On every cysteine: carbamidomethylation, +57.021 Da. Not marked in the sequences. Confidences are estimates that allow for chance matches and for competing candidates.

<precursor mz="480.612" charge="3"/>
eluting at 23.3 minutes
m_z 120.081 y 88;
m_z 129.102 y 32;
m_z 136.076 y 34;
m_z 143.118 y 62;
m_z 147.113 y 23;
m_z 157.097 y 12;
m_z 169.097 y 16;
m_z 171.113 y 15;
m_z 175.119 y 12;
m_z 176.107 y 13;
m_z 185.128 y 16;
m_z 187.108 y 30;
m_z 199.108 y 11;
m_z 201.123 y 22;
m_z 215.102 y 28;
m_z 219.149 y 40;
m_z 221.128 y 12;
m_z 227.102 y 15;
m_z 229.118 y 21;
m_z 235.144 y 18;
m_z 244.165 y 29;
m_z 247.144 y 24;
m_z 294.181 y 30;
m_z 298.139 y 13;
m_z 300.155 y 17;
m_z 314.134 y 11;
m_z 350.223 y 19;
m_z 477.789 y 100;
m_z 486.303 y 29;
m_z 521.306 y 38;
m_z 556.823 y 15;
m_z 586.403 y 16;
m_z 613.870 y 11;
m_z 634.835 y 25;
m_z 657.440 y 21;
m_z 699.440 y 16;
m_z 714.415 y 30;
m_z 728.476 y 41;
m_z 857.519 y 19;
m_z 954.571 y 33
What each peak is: y1 +R 175.119; y5 586.403; y6 +A 657.440; y7 +A 728.476; y8 +E 857.519; y9 +P 954.571; y9++ 477.789; y10++ +S 521.306; y11++ +A 556.823; b2 +VD 215.102; a2 187.108; int. PEA 298.139; int. DLA 300.155; int. SPE 314.134
Peptide: VDLASPEAAGILKR
Match confidence: very strong
Mods: none
Share of listed intensity explained: 37%
Bonds covered: 9 of 13
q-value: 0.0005
Neutral mass: 1438.814 Da
Stretches of unproven order: V1-D2, G10-K13

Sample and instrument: Recorded for this sample: material: biological traces on historical clothing; extract: SDS-PAGE single band, trypsin digest. Peptides were produced with trypsin as the protease. The instrument was Orbitrap Astral.